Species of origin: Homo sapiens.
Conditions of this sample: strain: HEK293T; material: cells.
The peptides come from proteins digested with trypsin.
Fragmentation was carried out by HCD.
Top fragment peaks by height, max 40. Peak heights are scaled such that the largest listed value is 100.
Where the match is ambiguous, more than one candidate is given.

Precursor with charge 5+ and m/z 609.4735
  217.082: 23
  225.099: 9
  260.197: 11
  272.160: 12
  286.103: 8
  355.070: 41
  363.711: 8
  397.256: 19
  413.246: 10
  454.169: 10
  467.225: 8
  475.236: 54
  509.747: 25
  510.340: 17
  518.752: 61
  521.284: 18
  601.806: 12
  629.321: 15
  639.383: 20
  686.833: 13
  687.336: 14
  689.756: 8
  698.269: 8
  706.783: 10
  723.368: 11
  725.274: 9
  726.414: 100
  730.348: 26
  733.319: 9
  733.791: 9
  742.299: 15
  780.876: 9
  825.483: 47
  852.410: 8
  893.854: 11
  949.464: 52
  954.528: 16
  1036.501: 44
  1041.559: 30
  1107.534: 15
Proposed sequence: NDSHPSSDKEEGEATSDSESEVSEIHIK [99%]
Mods: none
Molecular formula: C122H191N35O56
Calculated mass: 3042.3174 Da
Precursor error: +4.5 ppm
Organism: Homo sapiens
Ions assigned: 726.414 is y6 | 825.483 is y7 | 1041.559 is y9 | 730.348 is y13²⁺ | 217.082 is int SE | 639.383 is y5 | 397.256 is y3 | 521.284 is y9²⁺ | 510.340 is y4 | 954.528 is y8 | 742.299 is b14²⁺ | 629.321 is y11²⁺ | 687.336 is y12²⁺+i | 686.833 is y12²⁺ | 893.854 is b17²⁺ | 260.197 is y2 | 706.783 is b13²⁺ | 454.169 is b4 | 413.246 is y7²⁺ | 225.099 is int SH | 780.876 is y14²⁺ | 733.791 is b14-NH3²⁺ | 363.711 is y6²⁺ | 698.269 is b13-NH3²⁺ | 467.225 is int SEIH